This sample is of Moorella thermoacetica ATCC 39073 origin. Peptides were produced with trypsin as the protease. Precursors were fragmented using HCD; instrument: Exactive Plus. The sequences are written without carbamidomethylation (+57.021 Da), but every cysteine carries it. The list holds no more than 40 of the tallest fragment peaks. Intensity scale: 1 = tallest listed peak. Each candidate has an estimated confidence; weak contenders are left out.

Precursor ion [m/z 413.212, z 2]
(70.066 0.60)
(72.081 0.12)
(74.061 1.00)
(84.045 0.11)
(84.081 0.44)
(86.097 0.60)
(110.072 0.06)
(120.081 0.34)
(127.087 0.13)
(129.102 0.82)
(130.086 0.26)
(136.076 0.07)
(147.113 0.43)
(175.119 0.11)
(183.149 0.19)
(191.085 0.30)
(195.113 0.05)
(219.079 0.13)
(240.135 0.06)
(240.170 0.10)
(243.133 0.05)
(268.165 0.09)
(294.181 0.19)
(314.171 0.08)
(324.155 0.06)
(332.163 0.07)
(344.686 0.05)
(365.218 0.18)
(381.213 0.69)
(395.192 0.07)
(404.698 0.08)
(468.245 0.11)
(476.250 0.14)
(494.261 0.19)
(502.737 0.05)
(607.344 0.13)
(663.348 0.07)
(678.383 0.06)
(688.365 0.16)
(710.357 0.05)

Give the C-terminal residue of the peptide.
Lysine (K).

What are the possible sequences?
1) M(ox)AIEAFK, 99%

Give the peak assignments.
84.045	Imm-E-H2O
84.081	Imm-K-NH3
86.097	Imm-L/I
120.081	Imm-F
129.102	y1-H2O
130.086	y1-NH3
147.113	y1
191.085	a2
219.079	b2
268.165	b3-CH4SO
294.181	y2
314.171	int(AIE)
332.163	b3
365.218	y3
381.213	p-CH4SO(2+)
404.698	p-NH3(2+)
468.245	b5-CH4SO
476.250	y4-H2O
494.261	y4
607.344	y5
678.383	y6

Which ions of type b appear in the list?
b2 and b3.